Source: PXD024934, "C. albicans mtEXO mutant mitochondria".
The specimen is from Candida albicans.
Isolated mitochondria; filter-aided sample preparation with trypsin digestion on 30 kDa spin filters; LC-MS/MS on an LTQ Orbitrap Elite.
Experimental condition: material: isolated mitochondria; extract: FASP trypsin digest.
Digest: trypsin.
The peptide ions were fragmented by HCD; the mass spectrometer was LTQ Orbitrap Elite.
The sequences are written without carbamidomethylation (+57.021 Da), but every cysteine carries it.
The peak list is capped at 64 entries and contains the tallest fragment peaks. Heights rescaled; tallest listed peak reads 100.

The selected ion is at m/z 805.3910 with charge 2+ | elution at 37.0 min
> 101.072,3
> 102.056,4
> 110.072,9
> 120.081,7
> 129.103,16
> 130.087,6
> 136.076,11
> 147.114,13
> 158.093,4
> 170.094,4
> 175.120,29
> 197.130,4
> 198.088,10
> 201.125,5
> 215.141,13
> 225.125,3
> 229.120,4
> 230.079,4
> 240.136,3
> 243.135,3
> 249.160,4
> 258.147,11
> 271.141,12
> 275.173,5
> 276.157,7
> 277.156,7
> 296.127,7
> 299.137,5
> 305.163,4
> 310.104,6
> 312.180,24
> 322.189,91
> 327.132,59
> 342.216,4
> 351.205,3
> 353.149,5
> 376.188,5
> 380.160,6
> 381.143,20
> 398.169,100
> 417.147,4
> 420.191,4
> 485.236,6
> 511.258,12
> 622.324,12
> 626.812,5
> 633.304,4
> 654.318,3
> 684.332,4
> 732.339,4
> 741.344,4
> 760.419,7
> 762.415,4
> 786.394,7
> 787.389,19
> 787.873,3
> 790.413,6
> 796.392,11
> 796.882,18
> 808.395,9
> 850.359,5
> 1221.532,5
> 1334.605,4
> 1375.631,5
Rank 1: EIDNIQDKNEIEK with a sodium ion in place of a proton (+21.982 Da) (unlocalised), likely
Observed mass: 1608.767 Da
Ion assignments:
101.07 → Q immonium
102.06 → a1
129.10 → y1-H2O
130.09 → y1-NH3
147.11 → y1
215.14 → a2
225.13 → b2-H2O
243.14 → b2
258.15 → y2-H2O
276.16 → y2
626.81 → y10^2+
684.33 → y11^2+
732.34 → b12^2+
760.42 → y6
796.39 → parent-H2O^2+
796.88 → parent-NH3^2+
850.36 → b7
1221.53 → b10
1334.61 → b11